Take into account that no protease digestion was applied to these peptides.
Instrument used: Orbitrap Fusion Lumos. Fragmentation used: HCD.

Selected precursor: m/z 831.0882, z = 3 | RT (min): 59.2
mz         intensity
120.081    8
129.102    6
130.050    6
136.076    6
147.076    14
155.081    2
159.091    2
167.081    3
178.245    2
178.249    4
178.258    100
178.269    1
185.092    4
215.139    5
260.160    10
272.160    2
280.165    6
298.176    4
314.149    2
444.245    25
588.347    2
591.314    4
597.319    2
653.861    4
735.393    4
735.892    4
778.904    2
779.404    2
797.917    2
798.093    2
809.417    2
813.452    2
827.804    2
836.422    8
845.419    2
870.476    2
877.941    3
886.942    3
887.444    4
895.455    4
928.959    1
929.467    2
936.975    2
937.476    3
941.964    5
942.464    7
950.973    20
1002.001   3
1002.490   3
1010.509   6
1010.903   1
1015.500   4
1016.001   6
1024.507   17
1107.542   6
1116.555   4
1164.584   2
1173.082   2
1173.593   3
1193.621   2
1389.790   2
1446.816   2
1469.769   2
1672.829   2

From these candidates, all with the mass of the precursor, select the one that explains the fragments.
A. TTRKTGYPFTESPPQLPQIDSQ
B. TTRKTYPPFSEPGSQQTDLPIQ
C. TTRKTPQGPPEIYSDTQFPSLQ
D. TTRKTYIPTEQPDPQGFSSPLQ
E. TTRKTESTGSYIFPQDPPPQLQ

Which one? C, TTRKTPQGPPEIYSDTQFPSLQ.

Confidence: confident, 99%
Labelled peaks: 444.25 -> y4 | 950.97 -> b17++ | 1024.51 -> b18++ | 147.08 -> y1 | 260.16 -> y2 | 120.08 -> Imm-F | 836.42 -> b15++ | 942.46 -> b17-NH3++ | 1016.00 -> b18-NH3++ | 130.05 -> y1-NH3 | 136.08 -> Imm-Y | 1107.54 -> b20-H2O++ | 280.17 -> PSL-H2O internal | 941.96 -> b17-H2O++ | 887.44 -> b16++ M+1 | 1015.50 -> b18-H2O++ | 653.86 -> b12++ | 185.09 -> b2-H2O | 735.89 -> b13++ M+1 | 1116.56 -> b20++ | 735.39 -> b13++ | 298.18 -> PSL internal | 591.31 -> y5 | 886.94 -> b16++ | 877.94 -> b16-H2O++ | 1173.59 -> b21++ M+1 | 779.40 -> b14++ M+1 | 155.08 -> GP internal | 588.35 -> b5 | 813.45 -> b7 | 1469.77 -> b13 | 1193.62 -> b11 | 778.90 -> b14++ | 597.32 -> b11++ | 870.48 -> b8 | 1173.08 -> b21++ | 1164.58 -> b21-NH3++